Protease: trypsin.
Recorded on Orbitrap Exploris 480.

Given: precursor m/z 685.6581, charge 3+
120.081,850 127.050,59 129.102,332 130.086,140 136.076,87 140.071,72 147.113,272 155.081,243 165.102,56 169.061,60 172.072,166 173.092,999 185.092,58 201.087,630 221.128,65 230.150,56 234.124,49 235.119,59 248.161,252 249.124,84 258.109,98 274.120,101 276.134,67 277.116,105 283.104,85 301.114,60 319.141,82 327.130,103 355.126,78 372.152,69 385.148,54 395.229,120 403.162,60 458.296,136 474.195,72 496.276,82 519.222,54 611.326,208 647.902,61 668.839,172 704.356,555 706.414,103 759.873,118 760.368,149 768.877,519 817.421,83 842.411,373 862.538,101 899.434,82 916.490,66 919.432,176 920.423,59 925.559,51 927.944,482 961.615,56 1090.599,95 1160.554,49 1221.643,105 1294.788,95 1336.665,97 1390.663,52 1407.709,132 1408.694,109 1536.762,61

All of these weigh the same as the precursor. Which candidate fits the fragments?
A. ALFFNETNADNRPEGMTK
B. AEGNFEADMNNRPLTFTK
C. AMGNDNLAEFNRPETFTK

B, which is AEGNFEADMNNRPLTFTK.

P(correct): 0.99
Ion assignments: 120.081 is imm. F | 129.102 is y1-H2O | 130.086 is y1-NH3 | 147.113 is y1 | 172.072 is int. GN | 173.092 is a2 | 201.087 is b2 | 221.128 is int. TF-CO | 230.150 is y2-H2O | 248.161 is y2 | 249.124 is int. TF | 258.109 is b3 | 277.116 is int. FE | 283.104 is int. EGN-H2O | 301.114 is int. EGN | 319.141 is int. GNF | 355.126 is b4-NH3 | 372.152 is b4 | 395.229 is y3 | 496.276 is y4 | 519.222 is b5 | 611.326 is y10^2 | 668.839 is y11^2 | 704.356 is y12^2 | 706.414 is y6 | 759.873 is y13-H2O^2 | 760.368 is y13-NH3^2 | 768.877 is y13^2 | 842.411 is y14^2 | 899.434 is y15^2 | 919.432 is y16-NH3^2 | 927.944 is y16^2 | 1090.599 is y9 | 1221.643 is y10 | 1336.665 is y11 | 1407.709 is y12 | 1536.762 is y13